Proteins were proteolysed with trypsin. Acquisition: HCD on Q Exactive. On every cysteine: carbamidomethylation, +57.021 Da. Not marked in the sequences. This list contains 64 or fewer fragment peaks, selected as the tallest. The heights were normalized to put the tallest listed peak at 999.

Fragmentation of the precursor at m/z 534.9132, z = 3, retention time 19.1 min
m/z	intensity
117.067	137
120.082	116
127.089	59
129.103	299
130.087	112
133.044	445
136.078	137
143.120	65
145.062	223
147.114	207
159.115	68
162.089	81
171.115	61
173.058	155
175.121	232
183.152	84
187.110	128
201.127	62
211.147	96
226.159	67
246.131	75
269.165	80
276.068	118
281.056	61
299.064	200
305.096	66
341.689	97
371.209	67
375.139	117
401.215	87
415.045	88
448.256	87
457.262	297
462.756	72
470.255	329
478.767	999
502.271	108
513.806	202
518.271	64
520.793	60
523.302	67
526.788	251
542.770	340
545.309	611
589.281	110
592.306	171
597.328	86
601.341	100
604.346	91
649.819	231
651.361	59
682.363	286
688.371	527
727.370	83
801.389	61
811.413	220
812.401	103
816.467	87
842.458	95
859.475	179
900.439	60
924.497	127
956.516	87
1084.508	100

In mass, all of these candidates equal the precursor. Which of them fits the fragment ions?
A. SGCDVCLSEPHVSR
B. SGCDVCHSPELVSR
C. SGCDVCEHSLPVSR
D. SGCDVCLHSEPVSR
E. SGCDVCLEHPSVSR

(E)
Series b and y, matched ions: 10 for A, 9 for B, 9 for C, 10 for D and 13 for E.

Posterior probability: 99%
Peak labels:
  175.121 y1
  448.256 y4
  545.309 y5
  682.363 y6
  341.689 y6²⁺
  811.413 y7
  924.497 y8
  462.756 y8²⁺
  542.770 y9²⁺
  592.306 y10²⁺
  649.819 y11²⁺
  145.062 b2
  305.096 b3
  117.067 a2
  375.139 int(CDV)
  133.044 Imm-C(cam)